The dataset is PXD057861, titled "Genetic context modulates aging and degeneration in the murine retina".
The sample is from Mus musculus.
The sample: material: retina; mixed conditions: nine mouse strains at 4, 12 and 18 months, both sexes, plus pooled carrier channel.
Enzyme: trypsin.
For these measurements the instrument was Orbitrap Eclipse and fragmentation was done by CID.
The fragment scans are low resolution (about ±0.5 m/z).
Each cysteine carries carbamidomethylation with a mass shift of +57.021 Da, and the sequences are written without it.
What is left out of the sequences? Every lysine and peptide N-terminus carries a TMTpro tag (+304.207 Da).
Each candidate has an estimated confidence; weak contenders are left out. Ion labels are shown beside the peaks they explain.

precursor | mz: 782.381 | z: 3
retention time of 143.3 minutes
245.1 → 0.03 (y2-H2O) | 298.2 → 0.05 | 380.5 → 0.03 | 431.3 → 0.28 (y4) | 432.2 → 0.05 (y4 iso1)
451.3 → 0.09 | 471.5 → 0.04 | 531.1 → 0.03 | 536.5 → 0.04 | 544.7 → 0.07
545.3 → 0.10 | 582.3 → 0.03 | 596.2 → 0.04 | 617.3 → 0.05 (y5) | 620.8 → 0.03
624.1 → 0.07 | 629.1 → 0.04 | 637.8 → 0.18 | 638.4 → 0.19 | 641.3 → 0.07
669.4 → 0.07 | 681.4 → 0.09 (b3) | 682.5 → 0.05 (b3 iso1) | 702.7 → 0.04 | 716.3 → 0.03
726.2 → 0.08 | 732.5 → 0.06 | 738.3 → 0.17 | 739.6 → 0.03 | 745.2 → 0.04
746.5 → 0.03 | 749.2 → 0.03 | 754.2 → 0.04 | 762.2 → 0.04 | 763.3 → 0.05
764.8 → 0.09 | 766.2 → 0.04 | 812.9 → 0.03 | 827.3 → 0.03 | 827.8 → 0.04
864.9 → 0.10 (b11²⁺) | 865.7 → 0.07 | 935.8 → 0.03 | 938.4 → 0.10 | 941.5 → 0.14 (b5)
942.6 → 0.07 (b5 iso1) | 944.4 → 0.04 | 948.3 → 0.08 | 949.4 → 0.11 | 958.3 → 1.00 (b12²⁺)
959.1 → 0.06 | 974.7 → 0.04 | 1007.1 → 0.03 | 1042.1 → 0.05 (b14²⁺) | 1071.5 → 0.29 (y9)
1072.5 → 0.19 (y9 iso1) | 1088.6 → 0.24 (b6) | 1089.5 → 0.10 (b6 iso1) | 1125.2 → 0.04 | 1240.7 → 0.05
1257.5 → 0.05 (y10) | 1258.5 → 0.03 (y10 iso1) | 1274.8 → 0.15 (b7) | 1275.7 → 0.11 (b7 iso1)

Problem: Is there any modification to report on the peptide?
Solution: Modifications to report: none.

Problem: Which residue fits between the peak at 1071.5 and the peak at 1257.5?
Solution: Gap 186.0: tryptophan (W), residue mass 186.1.

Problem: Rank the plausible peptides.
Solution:
  FQTPYFWPTQQWPAED [almost certain, 99%]

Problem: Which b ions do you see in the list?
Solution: b3, b5, b6, b7, b11, b12 and b14.

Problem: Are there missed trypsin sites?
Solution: Count: 0.